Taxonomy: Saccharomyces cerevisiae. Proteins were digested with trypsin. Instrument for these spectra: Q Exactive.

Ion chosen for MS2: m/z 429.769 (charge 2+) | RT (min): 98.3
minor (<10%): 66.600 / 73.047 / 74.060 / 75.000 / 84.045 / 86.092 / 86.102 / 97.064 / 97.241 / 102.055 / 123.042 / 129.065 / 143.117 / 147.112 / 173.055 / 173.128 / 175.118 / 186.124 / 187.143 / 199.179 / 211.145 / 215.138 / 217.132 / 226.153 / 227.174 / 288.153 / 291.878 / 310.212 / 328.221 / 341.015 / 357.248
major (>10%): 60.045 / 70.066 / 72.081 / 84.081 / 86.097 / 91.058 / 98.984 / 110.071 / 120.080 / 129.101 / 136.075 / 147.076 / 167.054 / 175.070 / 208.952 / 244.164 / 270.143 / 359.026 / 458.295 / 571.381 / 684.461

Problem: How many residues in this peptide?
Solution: It has 8 residues.

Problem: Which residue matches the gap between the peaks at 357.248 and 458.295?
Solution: That is a gap of 101.047, so it matches threonine (T) (residue mass 101.048).

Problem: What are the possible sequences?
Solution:
* SSLLTLPK	99%

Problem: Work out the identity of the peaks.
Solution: 86.097 = immonium L/I | 244.164 = y2 | 147.076 = a2 | 571.381 = y5 | 60.045 = a1 | 70.066 = immonium P | 458.295 = y4 | 129.101 = y1-H2O | 175.070 = b2 | 270.143 = b3-H2O | 684.461 = y6 | 84.081 = immonium K-NH3 | 147.112 = y1 | 215.138 = int. LT | 199.179 = int. LL-CO | 226.153 = y2-H2O | 310.212 = int. LLT-H2O | 357.248 = y3 | 227.174 = int. LL | 288.153 = b3 | 328.221 = int. LLT | 187.143 = int. LT-CO | 74.060 = immonium T

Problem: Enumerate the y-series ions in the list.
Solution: y1, y2, y3, y4, y5 and y6.

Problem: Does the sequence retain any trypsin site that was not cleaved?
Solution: Missed sites: 0.

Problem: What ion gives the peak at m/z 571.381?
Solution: Ion y5 is the peak at m/z 571.381: the last 5 residues (LTLPK), charge 1+.

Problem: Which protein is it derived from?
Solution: Inositol phosphorylceramide synthase regulatory subunit KEI1 (KEI1, Q06346), residues 3 to 10.